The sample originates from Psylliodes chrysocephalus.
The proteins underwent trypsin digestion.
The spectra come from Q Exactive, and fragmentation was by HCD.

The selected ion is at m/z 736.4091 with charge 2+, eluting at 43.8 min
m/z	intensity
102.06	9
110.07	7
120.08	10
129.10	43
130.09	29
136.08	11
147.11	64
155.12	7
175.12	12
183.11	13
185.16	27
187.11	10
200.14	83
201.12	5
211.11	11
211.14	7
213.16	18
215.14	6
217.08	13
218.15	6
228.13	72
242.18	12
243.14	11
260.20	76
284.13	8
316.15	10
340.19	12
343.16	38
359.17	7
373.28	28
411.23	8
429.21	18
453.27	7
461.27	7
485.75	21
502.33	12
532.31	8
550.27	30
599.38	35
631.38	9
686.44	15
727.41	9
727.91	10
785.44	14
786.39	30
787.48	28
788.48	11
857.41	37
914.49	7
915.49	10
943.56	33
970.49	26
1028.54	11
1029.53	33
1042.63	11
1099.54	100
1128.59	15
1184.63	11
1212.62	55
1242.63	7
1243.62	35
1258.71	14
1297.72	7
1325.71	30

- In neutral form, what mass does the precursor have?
  By the relation M = (m/z − 1.00728) × 2, M is 1470.804 Da.

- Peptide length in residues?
  13 residues in total.

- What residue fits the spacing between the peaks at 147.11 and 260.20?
  Peak-to-peak difference 113.09; matches leucine or isoleucine (L/I), residue mass 113.08.

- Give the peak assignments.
  102.06 Imm-E
129.10 y1-H2O
130.09 y1-NH3
147.11 y1
215.14 int LE-CO
242.18 y2-H2O
243.14 int LE
260.20 y2
359.17 b3
373.28 y3
429.21 b8^2+
485.75 b9^2+
502.33 y4
550.27 b10^2+
686.44 y6
727.41 parent-H2O^2+
727.91 parent-H2O^2+ isotope
857.41 b8
970.49 b9
1099.54 b10
1184.63 a11
1212.62 b11
1325.71 b12

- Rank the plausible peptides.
  SRDVNVDALEILK
ID confidence: 99%

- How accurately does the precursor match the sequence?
  Theory gives m/z 736.4094; the error is then -0.4 ppm.

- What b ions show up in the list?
  b3, b8, b9, b10, b11 and b12.

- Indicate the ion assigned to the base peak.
  The ion observed at m/z 1099.54 is b10. It represents the first 10 residues (SRDVNVDALE), charge 1+.

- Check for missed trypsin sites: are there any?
  Missed sites: 1, after R2.